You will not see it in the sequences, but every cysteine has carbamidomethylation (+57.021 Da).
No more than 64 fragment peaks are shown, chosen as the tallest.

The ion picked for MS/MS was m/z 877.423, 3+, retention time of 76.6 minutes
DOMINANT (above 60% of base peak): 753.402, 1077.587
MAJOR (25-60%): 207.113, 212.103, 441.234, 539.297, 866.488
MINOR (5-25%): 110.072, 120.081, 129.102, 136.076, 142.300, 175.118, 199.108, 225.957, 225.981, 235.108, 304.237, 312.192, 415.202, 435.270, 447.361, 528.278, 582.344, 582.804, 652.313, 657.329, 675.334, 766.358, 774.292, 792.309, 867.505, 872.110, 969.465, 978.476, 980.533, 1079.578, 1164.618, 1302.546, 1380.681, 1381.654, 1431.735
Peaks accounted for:
175.12 → y1
435.27 → y3
582.34 → y4
753.40 → y6
866.49 → y7
980.53 → y8
1077.59 → y9
539.30 → y9^2+
1164.62 → y10
582.80 → y10^2+
1380.68 → y12
978.48 → y17^2+
235.11 → b2
675.33 → b6
969.47 → y17-H2O^2+
415.20 → b4-H2O
528.28 → b5-H2O
657.33 → b6-H2O
207.11 → a2
199.11 → int PT
212.10 → int PN
312.19 → int PTL
441.23 → int PTLE
120.08 → immonium F
136.08 → immonium Y
Peptide: SFPTLEPNSYNTDSPNIGNFFLR (prob. 99%)
Modifications: none; Theoretical neutral mass: 2629.2449 Da; Share of listed intensity explained: 77%; Measured neutral mass: 2629.247 Da; Residues the ladder does not order: S1-F2, P3-E6, P7-N11, T12-D13, G18-N19, F21-L22

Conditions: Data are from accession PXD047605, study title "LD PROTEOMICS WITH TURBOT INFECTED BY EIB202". The origin of the sample is Scophthalmus maximus. Experimental condition: material: liver lipid droplets; time: 48 hours post-injection; treatment: PBS injection (control). The peptides result from digestion with trypsin. Measured on Q Exactive HF (HCD).